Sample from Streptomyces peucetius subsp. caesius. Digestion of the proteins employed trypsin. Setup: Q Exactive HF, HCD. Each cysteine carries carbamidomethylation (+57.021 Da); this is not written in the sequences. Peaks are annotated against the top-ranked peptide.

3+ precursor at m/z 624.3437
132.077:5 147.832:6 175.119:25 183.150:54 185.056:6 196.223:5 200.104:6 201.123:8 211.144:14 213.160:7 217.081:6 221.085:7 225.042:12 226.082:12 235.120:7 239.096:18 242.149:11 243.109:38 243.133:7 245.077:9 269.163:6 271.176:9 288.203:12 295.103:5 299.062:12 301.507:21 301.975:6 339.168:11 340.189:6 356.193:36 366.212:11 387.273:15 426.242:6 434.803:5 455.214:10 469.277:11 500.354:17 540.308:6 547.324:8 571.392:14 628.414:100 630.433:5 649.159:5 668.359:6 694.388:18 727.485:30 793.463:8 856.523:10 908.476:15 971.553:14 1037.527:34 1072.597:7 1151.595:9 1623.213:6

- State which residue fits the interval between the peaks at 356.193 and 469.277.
  The spacing of 113.084 matches leucine or isoleucine (L/I), whose residue mass is 113.084.

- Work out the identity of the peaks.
  175.119 y(1) +R, 288.203 y(2) +L, 387.273 y(3) +V, 500.354 y(4) +L, 571.392 y(5) +A, 628.414 y(6) +G, 727.485 y(7) +V, 856.523 y(8) +E, 971.553 y(9) +D, 1072.597 y(10) +T, 243.109 b(2) +NQ, 356.193 b(3) +L, 469.277 b(4) +L, 540.308 b(5) +A, 271.176 y(2)-NH3, 226.082 b(2)-NH3, 339.168 b(3)-NH3, 200.104 int. AQ, 213.160 int. LV, 217.081 int. TD, 242.149 int. QL, 245.077 int. DE

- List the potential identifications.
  {"NQLLAQMTDEVGALVLR": "99%"}

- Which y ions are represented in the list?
  y1, y2, y3, y4, y5, y6, y7, y8, y9 and y10.

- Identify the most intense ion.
  Assignment for m/z 628.414: y(6), i.e. the last 6 residues (GALVLR), charge 1+.